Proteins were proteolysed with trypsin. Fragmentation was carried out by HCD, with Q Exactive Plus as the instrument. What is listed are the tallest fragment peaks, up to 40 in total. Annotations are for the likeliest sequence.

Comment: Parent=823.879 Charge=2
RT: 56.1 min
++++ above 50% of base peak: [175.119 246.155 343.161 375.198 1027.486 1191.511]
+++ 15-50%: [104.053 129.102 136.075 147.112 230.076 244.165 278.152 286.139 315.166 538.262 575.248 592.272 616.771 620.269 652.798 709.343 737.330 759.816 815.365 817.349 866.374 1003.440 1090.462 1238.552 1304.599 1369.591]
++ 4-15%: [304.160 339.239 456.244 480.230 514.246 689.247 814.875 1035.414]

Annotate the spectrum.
{"y1": 147.112, "y2": 278.152, "y4": 480.230, "y7": 737.330, "y8": 866.374, "y9": 1003.440, "y10": 1090.462, "y11": 1191.511, "y12": 1304.599, "y12^2": 652.798, "y13^2": 709.343, "b2": 230.076, "b3": 343.161, "b4": 456.244, "b12": 1238.552, "b13": 1369.591, "y1-H2O": 129.102, "a3": 315.166, "precursor-H2O^2": 814.875, "precursor-NH3^2": 815.365, "Imm-M": 104.053}

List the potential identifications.
NDILTSHEAGEAMMK
Match probability: 99%
Close rivals: none

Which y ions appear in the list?
y1, y2, y4, y7, y8, y9, y10, y11, y12 and y13.

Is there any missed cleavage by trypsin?
The peptide contains none.

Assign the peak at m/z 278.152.
The peak at m/z 278.152 is assigned to y2, which represents the last 2 residues (MK), charge 1+.

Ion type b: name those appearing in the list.
b2, b3, b4, b12 and b13.